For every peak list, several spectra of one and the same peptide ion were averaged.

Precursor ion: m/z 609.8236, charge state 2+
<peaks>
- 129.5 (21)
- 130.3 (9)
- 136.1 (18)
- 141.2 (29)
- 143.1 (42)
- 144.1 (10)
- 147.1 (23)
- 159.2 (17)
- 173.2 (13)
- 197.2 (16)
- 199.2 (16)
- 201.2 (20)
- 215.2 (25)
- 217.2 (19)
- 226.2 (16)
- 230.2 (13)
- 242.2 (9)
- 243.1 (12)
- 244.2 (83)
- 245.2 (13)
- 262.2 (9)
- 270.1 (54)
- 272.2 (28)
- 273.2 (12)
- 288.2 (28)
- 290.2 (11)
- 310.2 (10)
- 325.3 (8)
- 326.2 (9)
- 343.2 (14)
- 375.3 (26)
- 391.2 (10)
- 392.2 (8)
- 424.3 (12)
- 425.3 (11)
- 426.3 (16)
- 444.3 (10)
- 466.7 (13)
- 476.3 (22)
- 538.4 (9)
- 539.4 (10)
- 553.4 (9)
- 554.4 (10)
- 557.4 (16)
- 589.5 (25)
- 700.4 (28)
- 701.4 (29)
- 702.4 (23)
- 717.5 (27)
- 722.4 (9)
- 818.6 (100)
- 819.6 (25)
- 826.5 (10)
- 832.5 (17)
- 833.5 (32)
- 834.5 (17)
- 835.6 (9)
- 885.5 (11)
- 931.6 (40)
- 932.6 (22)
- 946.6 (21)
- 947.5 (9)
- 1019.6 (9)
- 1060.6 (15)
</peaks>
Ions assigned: y1 (147.1), y2 (244.2), y3 (375.3), y4 (476.3), y5 (589.5), y6 (717.5), y7 (818.6), y8 (931.6), y9 (1060.6), b2 (159.2), b3 (288.2), y2-H2O (226.2), y6-NH3 (700.4), b2-H2O (141.2), b3-H2O (270.1), b8-H2O (826.5), y7 M+1 (819.6), y8 M+1 (932.6)
Sequences that fit:
1. ASEITQLTMPK (very strong)
PTMs: none
Formula: C52H91N13O18S
Calculated mass: 1217.6326 Da
Explained intensity: 47%
Cleavages seen: 9 of 10

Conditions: The sample analysed here came from Zea mays. Dissociation method: HCD. Fragments were measured at unit resolution, so match them within 0.5 m/z.